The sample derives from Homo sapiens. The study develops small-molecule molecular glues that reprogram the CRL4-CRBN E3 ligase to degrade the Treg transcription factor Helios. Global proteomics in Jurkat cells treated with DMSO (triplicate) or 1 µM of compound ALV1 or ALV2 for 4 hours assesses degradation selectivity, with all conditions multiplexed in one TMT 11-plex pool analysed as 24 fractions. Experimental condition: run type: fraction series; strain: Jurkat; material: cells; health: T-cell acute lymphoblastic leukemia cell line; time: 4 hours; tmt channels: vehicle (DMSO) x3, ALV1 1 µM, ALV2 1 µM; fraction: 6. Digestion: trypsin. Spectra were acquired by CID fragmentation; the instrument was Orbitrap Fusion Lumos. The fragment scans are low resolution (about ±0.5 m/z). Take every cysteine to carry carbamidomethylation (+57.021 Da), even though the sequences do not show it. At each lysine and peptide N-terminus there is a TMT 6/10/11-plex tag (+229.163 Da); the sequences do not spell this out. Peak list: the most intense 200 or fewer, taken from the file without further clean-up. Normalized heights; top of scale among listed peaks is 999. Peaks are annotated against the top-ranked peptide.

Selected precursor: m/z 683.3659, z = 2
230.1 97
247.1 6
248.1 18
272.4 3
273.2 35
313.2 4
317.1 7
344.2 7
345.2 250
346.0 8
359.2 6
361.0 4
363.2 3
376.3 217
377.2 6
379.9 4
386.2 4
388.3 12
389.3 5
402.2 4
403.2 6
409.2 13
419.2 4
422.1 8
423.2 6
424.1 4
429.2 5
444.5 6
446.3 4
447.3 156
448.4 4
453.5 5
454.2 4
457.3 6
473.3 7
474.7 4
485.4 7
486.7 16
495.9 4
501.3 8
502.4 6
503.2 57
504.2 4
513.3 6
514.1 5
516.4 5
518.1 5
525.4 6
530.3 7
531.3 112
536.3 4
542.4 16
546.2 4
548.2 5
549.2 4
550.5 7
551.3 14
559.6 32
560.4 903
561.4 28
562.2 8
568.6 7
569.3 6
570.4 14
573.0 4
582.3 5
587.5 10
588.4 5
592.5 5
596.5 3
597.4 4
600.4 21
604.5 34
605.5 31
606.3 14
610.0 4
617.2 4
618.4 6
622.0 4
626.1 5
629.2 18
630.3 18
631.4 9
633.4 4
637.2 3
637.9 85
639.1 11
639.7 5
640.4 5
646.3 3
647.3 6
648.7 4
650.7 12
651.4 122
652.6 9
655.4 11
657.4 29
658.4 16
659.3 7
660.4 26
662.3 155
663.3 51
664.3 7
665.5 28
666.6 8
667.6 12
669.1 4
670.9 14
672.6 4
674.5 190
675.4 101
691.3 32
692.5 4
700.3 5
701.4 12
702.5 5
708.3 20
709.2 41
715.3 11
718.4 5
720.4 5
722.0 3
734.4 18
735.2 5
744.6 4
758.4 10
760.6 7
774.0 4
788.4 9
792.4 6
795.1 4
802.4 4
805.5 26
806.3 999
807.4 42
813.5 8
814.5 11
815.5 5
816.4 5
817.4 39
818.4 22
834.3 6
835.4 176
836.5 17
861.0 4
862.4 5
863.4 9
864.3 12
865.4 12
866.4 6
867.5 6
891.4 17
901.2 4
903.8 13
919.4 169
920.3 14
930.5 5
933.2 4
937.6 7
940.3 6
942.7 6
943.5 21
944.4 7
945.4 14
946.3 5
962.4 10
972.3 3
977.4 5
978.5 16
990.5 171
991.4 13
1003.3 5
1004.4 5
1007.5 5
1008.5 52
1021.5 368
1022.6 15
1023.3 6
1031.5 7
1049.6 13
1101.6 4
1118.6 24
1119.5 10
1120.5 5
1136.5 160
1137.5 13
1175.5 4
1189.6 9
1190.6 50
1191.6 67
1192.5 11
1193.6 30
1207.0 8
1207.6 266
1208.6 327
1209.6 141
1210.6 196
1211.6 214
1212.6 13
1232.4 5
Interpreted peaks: [(345.2, "b(1)"), (376.3, "y(1)"), (377.2, "y(1)+i"), (447.3, "y(2)"), (448.4, "y(2)+i"), (503.2, "a(2)"), (531.3, "b(2)"), (560.4, "y(3)"), (561.4, "y(3)+i"), (657.4, "y(4)-H2O"), (658.4, "y(4)-H2O+i"), (674.5, "precursor-H2O²⁺"), (675.4, "y(4)"), (691.3, "b(3)"), (692.5, "b(3)+i"), (806.3, "b(4)"), (807.4, "b(4)+i"), (817.4, "y(5)-H2O"), (835.4, "y(5)"), (836.5, "y(5)+i"), (919.4, "b(5)"), (920.3, "b(5)+i"), (990.5, "b(6)"), (991.4, "b(6)+i"), (1021.5, "y(6)"), (1022.6, "y(6)+i")]
Ranking:
- DWCDLAK - 0.99
Molecular formula: C55[13C]8H98N12[15N]2O17S | Precursor mass error: +0.6 ppm | Bonds covered: 6 of 6 | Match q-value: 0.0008 | Neutral mass: 1364.717 Da